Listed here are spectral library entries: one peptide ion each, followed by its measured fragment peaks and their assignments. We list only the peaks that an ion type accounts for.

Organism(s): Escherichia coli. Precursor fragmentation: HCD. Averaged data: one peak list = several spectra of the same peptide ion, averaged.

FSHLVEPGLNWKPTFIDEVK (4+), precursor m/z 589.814
- 171.113 : 10 = internal GL
- 185.165 : 16 = internal LV-CO
- 213.160 : 21 = internal LV
- 225.098 : 12 = internal SH
- 245.077 : 11 = internal DE
- 246.181 : 29 = y2
- 251.150 : 14 = internal HL
- 273.134 : 36 = internal NW-CO
- 285.156 : 10 = internal GLN
- 301.129 : 16 = internal NW
- 315.181 : 11 = internal WK
- 338.182 : 13 = internal SHL
- 346.176 : 9 = internal PTF
- 354.156 : 21 = b3-H2O
- 357.213 : 11 = y3-H2O
- 372.166 : 63 = b3
- 382.208 : 15 = internal PGLN
- 457.257 : 16 = a4
- 485.250 : 48 = b4
- 490.250 : 26 = y4
- 568.287 : 11 = internal PGLNW
- 574.287 : 10 = internal PTFID
- 584.319 : 38 = b5
- 603.334 : 17 = y5
- 703.328 : 11 = internal PTFIDE
- 713.361 : 42 = b6
- 750.404 : 14 = y6
- 851.451 : 11 = y7
- 867.435 : 20 = b8
- 930.493 : 10 = y8-H2O
- 948.503 : 100 = y8
- 1076.600 : 15 = y9
ID confidence: 0.99

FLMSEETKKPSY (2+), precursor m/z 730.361
- 104.053 : 11 = imm M
- 120.081 : 51 = imm F
- 185.092 : 13 = internal PS
- 230.150 : 22 = internal TK
- 233.165 : 100 = a2
- 257.197 : 10 = internal KK
- 261.160 : 76 = b2
- 366.166 : 33 = y3
- 447.171 : 9 = internal SEET
- 494.261 : 21 = y4
- 534.763 : 16 = y9^2+
- 600.283 : 29 = y10^2+
- 656.826 : 10 = y11^2+
- 723.403 : 9 = y6
- 852.445 : 10 = y7
- 1068.519 : 24 = y9
- 1094.553 : 9 = b9
- 1199.560 : 22 = y10
ID confidence: 0.99